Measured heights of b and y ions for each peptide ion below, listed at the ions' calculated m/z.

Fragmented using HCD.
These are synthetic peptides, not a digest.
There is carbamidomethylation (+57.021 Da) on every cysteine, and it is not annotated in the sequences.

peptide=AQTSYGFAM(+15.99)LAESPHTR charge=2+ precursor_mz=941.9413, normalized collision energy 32
175.119 345 y1
200.103 710 b2
301.151 211 b3
510.278 669 y4
597.310 708 y5
726.353 359 y6
797.390 626 y7
910.474 999 y8
1057.510 302 y9
1128.547 430 y10
1275.615 237 y11
1332.636 638 y12
1582.732 184 y14

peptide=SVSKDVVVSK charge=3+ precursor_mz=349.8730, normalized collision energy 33
147.113 813 y1
187.108 369 b2
234.145 999 y2
333.213 556 y3
402.235 154 b4
517.262 178 b5
646.377 306 y6

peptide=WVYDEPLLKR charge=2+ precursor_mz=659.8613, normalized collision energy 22
175.119 49 y1
286.155 421 b2
303.214 20 y2
378.242 12 y6++
416.298 20 y3
449.218 56 b3
517.287 538 y8++
564.245 96 b4
566.822 129 y9++
626.435 252 y5
693.288 81 b5
755.477 215 y6
870.504 232 y7
1016.509 34 b8
1033.568 999 y8
1132.636 71 y9
1144.604 19 b9

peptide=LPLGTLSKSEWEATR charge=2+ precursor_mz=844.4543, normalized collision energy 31
175.119 83 y1
276.167 22 y2
324.228 26 b3
347.204 69 y3
381.250 22 b4
476.246 16 y4
482.297 107 b5
595.381 70 b6
654.333 28 y11++
662.326 105 y5
682.844 227 y12++
739.386 158 y13++
787.912 999 y14++
791.368 28 y6
810.508 26 b8
878.400 278 y7
1006.495 131 y8
1026.583 24 b10
1093.527 319 y9
1206.611 154 y10
1307.659 68 y11
1364.680 198 y12
1477.765 154 y13

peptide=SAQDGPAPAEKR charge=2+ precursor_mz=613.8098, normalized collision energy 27
175.119 490 y1
303.214 170 y2
402.162 267 b4
413.233 224 y8++
570.294 195 y11++
600.346 519 y5
768.436 689 y7
825.458 999 y8
940.485 264 y9

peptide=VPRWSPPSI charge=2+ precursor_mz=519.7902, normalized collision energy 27
132.102 420 y1
219.134 273 y2
313.674 78 b5++
316.187 193 y3
362.200 378 b6++
410.727 301 b7++
413.239 599 y4
454.243 292 b8++
470.256 146 y8++
626.341 999 b5
723.394 59 b6
842.452 64 y7
907.478 390 b8
939.505 136 y8

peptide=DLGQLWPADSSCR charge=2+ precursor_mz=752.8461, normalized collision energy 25
175.119 10 y1
229.118 81 b2
286.140 23 b3
396.669 15 y7++
414.198 152 b4
422.182 5 y3
489.709 31 y8++
509.214 40 y4
527.282 197 b5
610.280 5 y10++
624.241 20 y5
638.791 11 y11++
713.362 195 b6
792.331 999 y7
810.414 11 b7
978.410 451 y8
1091.494 171 y9
1276.574 19 y11

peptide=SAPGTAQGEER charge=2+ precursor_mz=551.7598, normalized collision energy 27
159.076 21 b2
175.119 5 y1
256.129 11 b3
304.162 15 y2
472.725 999 y9++
490.226 27 y4
508.244 13 y10++
618.284 20 y5
689.321 30 y6
790.369 27 y7
847.390 54 y8
944.443 64 y9

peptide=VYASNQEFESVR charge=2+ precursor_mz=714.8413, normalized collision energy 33
175.119 188 y1
263.139 765 b2
274.187 51 y2
334.176 144 b3
361.219 270 y3
421.208 17 b4
447.719 14 y7++
490.262 197 y4
504.741 20 y8++
535.251 29 b5
548.257 9 y9++
583.775 8 y10++
637.330 408 y5
663.310 10 b6
665.307 20 y11++
766.373 415 y6
894.432 302 y7
1008.474 322 y8
1095.506 713 y9
1166.544 999 y10
1329.607 90 y11

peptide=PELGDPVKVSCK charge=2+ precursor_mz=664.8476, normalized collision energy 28
147.113 230 y1
227.103 782 b2
307.143 194 y2
340.187 173 b3
394.175 306 y3
493.244 109 y4
512.235 711 b5
551.800 488 y10++
616.321 280 y11++
621.339 187 y5
817.460 999 y7
932.487 114 y8
935.520 126 b9
989.508 453 y9
1022.552 78 b10
1102.593 508 y10
1182.582 161 b11
1231.635 99 y11

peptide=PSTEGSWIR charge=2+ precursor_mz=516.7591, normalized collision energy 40
175.119 582 y1
185.092 391 b2
286.140 55 b3
288.203 92 y2
415.182 28 b4
468.233 8 y8++
474.282 102 y3
561.314 119 y4
618.336 719 y5
747.378 360 y6
848.426 565 y7
935.458 999 y8

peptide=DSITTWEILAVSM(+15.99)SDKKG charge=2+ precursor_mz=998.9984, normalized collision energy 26
316.150 242 b3
332.229 288 y3
681.324 304 y6
704.325 262 b6
768.356 892 y7
790.903 343 y14++
833.368 299 b7
841.427 506 y15++
867.424 548 y8
938.461 999 y9
946.452 366 b8
1051.545 609 y10
1164.629 556 y11
1293.672 727 y12
1479.751 353 y13